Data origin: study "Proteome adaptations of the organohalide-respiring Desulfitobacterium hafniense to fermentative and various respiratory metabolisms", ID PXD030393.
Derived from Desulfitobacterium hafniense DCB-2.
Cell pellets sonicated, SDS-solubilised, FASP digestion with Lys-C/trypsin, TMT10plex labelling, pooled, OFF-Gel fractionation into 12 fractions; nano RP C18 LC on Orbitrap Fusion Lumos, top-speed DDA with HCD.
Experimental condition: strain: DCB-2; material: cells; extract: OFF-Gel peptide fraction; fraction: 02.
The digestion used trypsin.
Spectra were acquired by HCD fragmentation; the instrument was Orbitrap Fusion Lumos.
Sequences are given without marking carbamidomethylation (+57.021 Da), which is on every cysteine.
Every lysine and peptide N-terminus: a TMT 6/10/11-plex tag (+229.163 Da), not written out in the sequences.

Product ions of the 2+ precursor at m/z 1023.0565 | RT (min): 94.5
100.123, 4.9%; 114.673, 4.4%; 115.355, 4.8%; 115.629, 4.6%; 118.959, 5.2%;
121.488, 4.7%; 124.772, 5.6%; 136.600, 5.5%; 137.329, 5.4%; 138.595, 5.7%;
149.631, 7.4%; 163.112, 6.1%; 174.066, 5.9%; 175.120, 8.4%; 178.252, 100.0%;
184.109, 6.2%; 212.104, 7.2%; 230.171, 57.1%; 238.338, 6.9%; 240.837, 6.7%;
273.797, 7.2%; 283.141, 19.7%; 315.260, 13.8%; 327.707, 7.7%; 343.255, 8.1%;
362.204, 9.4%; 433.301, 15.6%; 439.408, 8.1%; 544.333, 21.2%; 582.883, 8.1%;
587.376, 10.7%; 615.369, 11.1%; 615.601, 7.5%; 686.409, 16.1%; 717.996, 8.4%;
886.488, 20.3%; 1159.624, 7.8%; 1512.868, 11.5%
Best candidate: LSNAAAEIEGTYYGK (prob. 90%)
PTMs: only the fixed ones; Bonds covered: 6 of 14; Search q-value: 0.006; Species: Desulfitobacterium hafniense; Stretches of unproven order: S2-N3, A6-E7, I8-Y13, G14-K15
Peak identities:
230.171 intact tag
315.260 a1
343.255 b1
433.301 y2
544.333 b3
587.376 a4
615.369 b4
686.409 b5
886.488 b7
1159.624 y8